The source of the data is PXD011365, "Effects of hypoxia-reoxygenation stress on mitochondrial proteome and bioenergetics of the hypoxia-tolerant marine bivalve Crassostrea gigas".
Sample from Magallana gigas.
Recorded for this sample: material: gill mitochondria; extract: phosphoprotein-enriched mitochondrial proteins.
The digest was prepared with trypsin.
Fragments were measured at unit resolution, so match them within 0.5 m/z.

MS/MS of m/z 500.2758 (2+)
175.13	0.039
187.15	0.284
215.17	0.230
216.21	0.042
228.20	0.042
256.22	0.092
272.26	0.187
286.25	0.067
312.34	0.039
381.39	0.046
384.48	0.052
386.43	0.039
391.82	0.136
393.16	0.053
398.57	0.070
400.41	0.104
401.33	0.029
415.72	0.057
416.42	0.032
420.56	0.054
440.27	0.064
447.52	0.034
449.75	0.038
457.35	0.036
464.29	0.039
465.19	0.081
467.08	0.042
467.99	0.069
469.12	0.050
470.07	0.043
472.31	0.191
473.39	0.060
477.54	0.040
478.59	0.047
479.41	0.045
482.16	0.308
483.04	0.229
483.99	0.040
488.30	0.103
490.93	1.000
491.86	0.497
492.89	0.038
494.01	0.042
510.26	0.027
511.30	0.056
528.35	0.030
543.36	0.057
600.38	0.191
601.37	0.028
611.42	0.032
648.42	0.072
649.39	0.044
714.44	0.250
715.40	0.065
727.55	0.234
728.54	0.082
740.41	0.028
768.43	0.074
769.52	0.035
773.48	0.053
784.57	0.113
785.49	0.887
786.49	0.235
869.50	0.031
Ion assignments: 187.15 a2, 215.17 b2, 272.26 y5++, 286.25 b3, 400.41 b4, 401.33 b4 13C, 440.27 b5-NH3, 457.35 b5, 472.31 y4, 473.39 y4 13C, 490.93 parent-H2O++, 510.26 b6-H2O, 511.30 b6-NH3, 528.35 b6, 543.36 y5, 600.38 y6, 601.37 y6 13C, 714.44 y7, 715.40 y7 13C, 768.43 y8-NH3, 769.52 y8-NH3 13C, 785.49 y8, 786.49 y8 13C
Candidate: TLANGAPVEK
ID confidence: 99%
Other contenders: -
Precursor mass error: -2.6 ppm; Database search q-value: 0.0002; Residues the ladder does not order: T1-L2, P7-K10